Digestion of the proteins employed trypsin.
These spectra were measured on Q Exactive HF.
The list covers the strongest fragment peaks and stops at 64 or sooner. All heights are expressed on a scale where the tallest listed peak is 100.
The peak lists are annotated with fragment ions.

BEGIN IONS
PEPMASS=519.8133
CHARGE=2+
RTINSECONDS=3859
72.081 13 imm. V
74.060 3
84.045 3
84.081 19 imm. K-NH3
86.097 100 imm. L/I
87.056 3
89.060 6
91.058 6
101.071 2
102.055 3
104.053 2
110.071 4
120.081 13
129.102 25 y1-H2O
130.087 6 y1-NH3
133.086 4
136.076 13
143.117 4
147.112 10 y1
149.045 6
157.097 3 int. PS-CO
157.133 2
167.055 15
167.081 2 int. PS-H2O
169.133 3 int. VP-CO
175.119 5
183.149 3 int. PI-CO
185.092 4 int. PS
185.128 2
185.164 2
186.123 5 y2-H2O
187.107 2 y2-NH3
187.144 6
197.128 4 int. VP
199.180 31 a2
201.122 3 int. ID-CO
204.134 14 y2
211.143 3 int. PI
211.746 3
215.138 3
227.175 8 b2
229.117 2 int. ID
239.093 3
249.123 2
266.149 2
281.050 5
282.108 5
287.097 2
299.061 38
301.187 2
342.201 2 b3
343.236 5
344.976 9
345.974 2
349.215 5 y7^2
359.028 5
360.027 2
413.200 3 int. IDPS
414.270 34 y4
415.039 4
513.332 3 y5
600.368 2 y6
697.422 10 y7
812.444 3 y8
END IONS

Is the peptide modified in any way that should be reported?
No modification to report.

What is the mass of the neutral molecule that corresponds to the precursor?
It comes to 1037.612 Da, via (m/z − 1.00728) × 2.

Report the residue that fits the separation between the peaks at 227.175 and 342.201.
The observed gap, 115.026, agrees with the residue mass of aspartate (D), 115.027.

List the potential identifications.
IIDPSVPIGK (0.99)

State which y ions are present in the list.
y1, y2, y4, y5, y6, y7 and y8.

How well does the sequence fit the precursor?
Referenced to the computed m/z of 519.8133, the error is 0.0 ppm.